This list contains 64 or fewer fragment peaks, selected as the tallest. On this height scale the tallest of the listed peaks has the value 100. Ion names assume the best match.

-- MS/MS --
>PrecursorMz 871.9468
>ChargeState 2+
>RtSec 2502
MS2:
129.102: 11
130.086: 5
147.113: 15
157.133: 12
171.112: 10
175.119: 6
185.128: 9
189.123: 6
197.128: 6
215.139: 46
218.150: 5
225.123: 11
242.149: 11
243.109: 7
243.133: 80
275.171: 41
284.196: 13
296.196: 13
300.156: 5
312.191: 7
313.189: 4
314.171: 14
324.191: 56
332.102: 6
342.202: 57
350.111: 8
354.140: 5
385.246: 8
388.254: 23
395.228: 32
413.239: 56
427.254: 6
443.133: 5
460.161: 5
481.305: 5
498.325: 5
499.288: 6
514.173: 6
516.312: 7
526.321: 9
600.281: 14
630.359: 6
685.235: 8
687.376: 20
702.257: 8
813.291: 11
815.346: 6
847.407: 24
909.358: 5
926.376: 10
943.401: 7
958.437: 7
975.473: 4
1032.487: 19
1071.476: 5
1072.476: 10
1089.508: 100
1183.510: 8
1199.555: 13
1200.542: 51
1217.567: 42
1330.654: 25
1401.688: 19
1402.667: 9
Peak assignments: 147.113 [y1 +K]; 218.150 [y2 +A]; 275.171 [y3 +G]; 388.254 [y4 +I]; 516.312 [y5 +Q]; 630.359 [y6 +N]; 687.376 [y7 +G]; 847.407 [y8 +C(+57.02)]; 975.473 [y9 +Q]; 1032.487 [y10 +G]; 1089.508 [y11 +G]; 1217.567 [y12 +Q]; 1330.654 [y13 +I]; 1401.688 [y14 +A]; 243.133 [b2 +EL]; 342.202 [b3 +V]; 413.239 [b4 +A]; 526.321 [b5 +I]; 129.102 [y1-H2O]; 130.086 [y1-NH3]; 499.288 [y5-NH3]; 958.437 [y9-NH3]; 1072.476 [y11-NH3]; 1200.542 [y12-NH3]; 225.123 [b2-H2O]; 324.191 [b3-H2O]; 395.228 [b4-H2O]; 215.139 [a2]; 385.246 [a4]; 498.325 [a5]; 157.133 [int. AI-CO]; 171.112 [int. VA]; 185.128 [int. AI]; 242.149 [int. IQ]; 243.109 [int. NQ]; 284.196 [int. LVA]; 313.189 [int. AIQ]; 332.102 [int. C(+57.02)GN]; 460.161 [int. QC(+57.02)GN]
First choice: ELVAIQGGQC(+57.02)GNQIGAK (very high, 99%)
Modified residues: carbamidomethylation on C10
Monoisotopic mass: 1741.8781 Da
Error: +0.5 ppm
Bonds covered: 15 of 16
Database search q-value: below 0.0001
Protein's organism: Phaeocystis antarctica

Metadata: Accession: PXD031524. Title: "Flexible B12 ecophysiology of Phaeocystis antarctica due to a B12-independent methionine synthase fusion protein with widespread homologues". Derived from Phaeocystis antarctica. The study examines how the Antarctic haptophyte Phaeocystis antarctica responds to a matrix of iron and vitamin B12 conditions, testing whether it requires B12. Cultures were analysed by label-free shotgun proteomics with proteogenomics, which detected a B12-independent methionine synthase fusion protein (MetE-fusion). Proteolysis: trypsin. Instrument: Q Exactive.